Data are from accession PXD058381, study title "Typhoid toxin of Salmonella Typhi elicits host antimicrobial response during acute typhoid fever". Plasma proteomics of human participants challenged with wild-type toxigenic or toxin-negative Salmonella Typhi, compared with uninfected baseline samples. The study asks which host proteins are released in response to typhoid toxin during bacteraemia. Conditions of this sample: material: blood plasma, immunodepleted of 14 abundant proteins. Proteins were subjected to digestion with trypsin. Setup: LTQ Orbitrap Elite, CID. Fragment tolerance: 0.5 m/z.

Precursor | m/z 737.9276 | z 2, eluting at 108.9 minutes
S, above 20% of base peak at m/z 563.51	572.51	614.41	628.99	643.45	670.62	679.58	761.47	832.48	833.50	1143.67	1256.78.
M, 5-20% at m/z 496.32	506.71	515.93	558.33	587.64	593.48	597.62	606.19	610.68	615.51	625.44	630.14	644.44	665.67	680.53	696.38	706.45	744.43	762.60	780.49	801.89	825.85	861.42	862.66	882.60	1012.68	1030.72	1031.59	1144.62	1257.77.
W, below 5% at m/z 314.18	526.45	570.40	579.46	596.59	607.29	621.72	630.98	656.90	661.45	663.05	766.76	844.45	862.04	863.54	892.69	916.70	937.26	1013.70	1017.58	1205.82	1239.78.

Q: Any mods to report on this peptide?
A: The answer is no.

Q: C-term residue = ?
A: That is valine (V).

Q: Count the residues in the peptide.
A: A total of 13 residues.

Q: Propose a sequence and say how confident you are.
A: RNPFVFAPTLLTV (near certain, 99%)

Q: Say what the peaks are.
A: 314.18 = y3-H2O, 563.51 = b10-H2O(2+), 572.51 = b10(2+), 614.41 = b5, 615.51 = b5 isotope, 625.44 = y6-H2O, 628.99 = b11(2+), 643.45 = y6, 644.44 = y6 isotope, 670.62 = b12-H2O(2+), 679.58 = b12(2+), 696.38 = y7-H2O, 744.43 = b6-NH3, 761.47 = b6, 762.60 = b6 isotope, 832.48 = b7, 833.50 = b7 isotope, 861.42 = y8, 1012.68 = b9-H2O, 1030.72 = b9, 1031.59 = b9 isotope, 1143.67 = b10, 1144.62 = b10 isotope, 1239.78 = b11-NH3, 1256.78 = b11, 1257.77 = b11 isotope

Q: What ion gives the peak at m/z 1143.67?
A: At m/z 1143.67: b10, corresponding to the first 10 residues (RNPFVFAPTL), charge 1+.